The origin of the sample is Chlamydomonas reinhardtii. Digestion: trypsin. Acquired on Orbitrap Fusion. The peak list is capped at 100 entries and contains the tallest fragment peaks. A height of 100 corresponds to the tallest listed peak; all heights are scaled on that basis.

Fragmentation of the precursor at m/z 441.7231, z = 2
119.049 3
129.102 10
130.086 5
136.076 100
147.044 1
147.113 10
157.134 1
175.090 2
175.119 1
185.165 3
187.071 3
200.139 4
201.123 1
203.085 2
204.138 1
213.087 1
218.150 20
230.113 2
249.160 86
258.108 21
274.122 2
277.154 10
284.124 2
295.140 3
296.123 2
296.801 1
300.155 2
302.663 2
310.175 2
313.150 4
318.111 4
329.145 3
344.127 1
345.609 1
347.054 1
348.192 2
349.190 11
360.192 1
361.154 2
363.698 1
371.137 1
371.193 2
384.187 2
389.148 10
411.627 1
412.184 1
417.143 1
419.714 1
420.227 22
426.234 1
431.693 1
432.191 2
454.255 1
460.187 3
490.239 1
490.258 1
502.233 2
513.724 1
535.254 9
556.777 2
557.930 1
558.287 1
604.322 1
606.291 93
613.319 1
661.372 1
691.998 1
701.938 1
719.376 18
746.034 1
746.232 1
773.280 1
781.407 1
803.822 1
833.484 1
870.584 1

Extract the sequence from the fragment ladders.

The precursor, m/z 441.7231 with charge state 2+, has neutral mass 881.432 Da.

From a start of water plus a proton (19.018), the y ions read from the C-terminal end:
y1 147.113: +128.095 = K
y2 218.150: +71.037 = A
y3 349.190: +131.040 = M
y4 420.227: +71.037 = A
y5 535.254: +115.027 = D
y6 606.291: +71.037 = A
y7 719.376: +113.085 = L/I
The last y ion falls 163.06 short of MH+, which corresponds to Y

Reading the b ions from the N-terminus, with a proton (1.007) as the start:
b2 277.154: +276.147 = a gap (could be L/I + Y, in either order)
b3 348.192: +71.038 = A

The matched peptide is YIADAMAK, calculated mass 881.432 Da. Telling L from I takes more than these masses.

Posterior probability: 0.99
Peak identities: 129.10 (y1-H2O), 130.09 (y1-NH3), 136.08 (immonium Y), 147.11 (y1), 175.09 (AM-CO internal), 187.07 (AD internal), 200.14 (y2-H2O), 201.12 (y2-NH3), 203.09 (AM internal), 218.15 (y2), 249.16 (a2), 258.11 (ADA internal), 274.12 (AMA internal), 277.15 (b2), 295.14 (y6-NH3²⁺), 300.16 (IAD internal), 318.11 (DAM internal), 348.19 (b3), 349.19 (y3), 360.19 (y7²⁺), 371.19 (IADA internal), 389.15 (ADAM internal), 420.23 (y4), 535.25 (y5), 606.29 (y6), 719.38 (y7)